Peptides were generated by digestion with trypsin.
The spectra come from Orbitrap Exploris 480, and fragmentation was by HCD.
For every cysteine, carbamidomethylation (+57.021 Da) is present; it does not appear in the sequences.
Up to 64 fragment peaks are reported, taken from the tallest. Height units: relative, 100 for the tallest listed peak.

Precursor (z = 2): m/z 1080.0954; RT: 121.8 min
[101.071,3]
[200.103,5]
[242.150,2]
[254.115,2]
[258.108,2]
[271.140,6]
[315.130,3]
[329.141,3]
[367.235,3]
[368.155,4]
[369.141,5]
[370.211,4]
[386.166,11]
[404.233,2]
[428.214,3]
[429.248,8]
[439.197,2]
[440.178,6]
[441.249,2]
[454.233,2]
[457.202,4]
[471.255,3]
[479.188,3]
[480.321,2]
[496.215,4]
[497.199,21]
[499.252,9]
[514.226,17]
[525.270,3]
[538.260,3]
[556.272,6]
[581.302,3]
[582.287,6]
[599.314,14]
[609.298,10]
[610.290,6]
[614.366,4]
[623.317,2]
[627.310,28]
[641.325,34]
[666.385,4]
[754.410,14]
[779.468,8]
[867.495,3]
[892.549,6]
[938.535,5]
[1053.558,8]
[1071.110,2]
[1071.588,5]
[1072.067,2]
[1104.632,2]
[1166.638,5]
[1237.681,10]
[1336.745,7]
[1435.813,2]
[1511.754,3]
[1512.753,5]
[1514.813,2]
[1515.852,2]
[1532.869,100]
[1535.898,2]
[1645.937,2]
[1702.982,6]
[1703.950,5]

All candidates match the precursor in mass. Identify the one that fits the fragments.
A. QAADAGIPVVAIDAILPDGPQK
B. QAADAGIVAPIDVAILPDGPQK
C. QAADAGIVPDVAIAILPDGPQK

Best fit: A
Counting the matched b and y ions gives 18 for A, 14 for B and 15 for C.

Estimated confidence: 0.99
Assigned peaks: 429.248 [y4]; 641.325 [y6 +PD]; 754.410 [y7 +L]; 867.495 [y8 +I]; 938.535 [y9 +A]; 1053.558 [y10 +D]; 1166.638 [y11 +I]; 1237.681 [y12 +A]; 1336.745 [y13 +V]; 1435.813 [y14 +V]; 1532.869 [y15 +P]; 1702.982 [y17 +GI]; 200.103 [b2 +QA]; 271.140 [b3 +A]; 386.166 [b4 +D]; 457.202 [b5 +A]; 514.226 [b6 +G]; 627.310 [b7 +I]; 623.317 [y6-18]; 1515.852 [y15-17]; 254.115 [b3-17]; 368.155 [b4-18]; 369.141 [b4-17]; 439.197 [b5-18]; 440.178 [b5-17]; 496.215 [b6-18]; 497.199 [b6-17]; 609.298 [b7-18]; 101.071 [a1]; 599.314 [a7]; 242.150 [AGI internal]; 258.108 [AAD internal]; 315.130 [ADAG internal]; 367.235 [GIPV internal]; 480.321 [PVVAI internal]